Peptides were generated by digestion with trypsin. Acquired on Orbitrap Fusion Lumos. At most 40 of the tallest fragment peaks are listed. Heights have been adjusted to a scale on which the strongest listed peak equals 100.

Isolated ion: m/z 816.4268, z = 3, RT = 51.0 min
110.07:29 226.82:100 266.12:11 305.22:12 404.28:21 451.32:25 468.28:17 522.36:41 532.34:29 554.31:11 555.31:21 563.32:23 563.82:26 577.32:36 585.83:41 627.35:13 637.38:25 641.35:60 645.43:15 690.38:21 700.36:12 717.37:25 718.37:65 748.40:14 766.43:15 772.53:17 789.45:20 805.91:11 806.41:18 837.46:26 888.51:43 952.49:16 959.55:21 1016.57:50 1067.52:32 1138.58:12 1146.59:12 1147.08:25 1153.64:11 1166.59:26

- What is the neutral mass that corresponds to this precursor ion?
  From (m/z − 1.00728) × 3 we get 2446.259 Da.

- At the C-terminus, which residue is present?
  Lysine, i.e. K.

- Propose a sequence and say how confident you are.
  (+304.21)-VQIQDAGHQVDDAEDAK(+304.21)
ID confidence: very strong

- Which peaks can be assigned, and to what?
  641.35 -> b9 2+, 1016.57 -> b7, 888.51 -> b5, 522.36 -> y2, 577.32 -> b8 2+, 1067.52 -> y7, 532.34 -> b2, 110.07 -> imm H, 837.46 -> y5, 1166.59 -> y8, 451.32 -> y1, 637.38 -> y3, 959.55 -> b6, 404.28 -> b1, 806.41 -> b12 2+ 13C, 952.49 -> y6, 645.43 -> b3, 766.43 -> y4, 748.40 -> b11 2+, 305.22 -> whole tag, 1153.64 -> b8, 805.91 -> b12 2+, 266.12 -> HQ internal